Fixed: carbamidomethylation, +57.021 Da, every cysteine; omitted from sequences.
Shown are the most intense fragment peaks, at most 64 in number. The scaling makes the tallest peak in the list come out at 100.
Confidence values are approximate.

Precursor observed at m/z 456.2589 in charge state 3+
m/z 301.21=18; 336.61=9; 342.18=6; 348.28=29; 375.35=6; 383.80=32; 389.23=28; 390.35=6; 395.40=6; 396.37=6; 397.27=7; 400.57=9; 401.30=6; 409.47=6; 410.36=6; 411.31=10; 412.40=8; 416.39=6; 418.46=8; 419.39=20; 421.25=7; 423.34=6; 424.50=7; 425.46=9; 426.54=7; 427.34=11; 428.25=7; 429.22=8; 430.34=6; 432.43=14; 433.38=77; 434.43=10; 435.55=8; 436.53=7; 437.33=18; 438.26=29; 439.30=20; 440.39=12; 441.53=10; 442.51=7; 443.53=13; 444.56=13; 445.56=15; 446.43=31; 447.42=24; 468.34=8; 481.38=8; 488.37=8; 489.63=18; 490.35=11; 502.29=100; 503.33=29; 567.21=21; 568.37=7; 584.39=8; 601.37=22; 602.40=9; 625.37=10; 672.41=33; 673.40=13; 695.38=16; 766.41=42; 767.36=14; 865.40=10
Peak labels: 301.21 is y5²⁺; 336.61 is y6²⁺; 348.28 is b6²⁺; 383.80 is b7²⁺; 389.23 is y3; 390.35 is y3 isotope; 433.38 is b8²⁺; 468.34 is b4; 502.29 is y4; 503.33 is y4 isotope; 584.39 is y5-NH3; 601.37 is y5; 602.40 is y5 isotope; 672.41 is y6; 673.40 is y6 isotope; 695.38 is b6; 766.41 is b7; 767.36 is b7 isotope; 865.40 is b8
Call: LPQEVQAVLNQK, 99%
PTMs: none
Theoretical neutral mass: 1365.7616 Da
Precursor error: -4.9 ppm
Explained intensity: 51%
Backbone bonds with an ion: 5 of 11
Stretches of unproven order: L1-E4, V5-Q6, N10-K12

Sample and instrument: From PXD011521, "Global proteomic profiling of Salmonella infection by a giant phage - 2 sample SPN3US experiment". Protease for the digest: trypsin. Instrument = LTQ Orbitrap Velos. Fragments were measured at unit resolution, so match them within 0.5 m/z.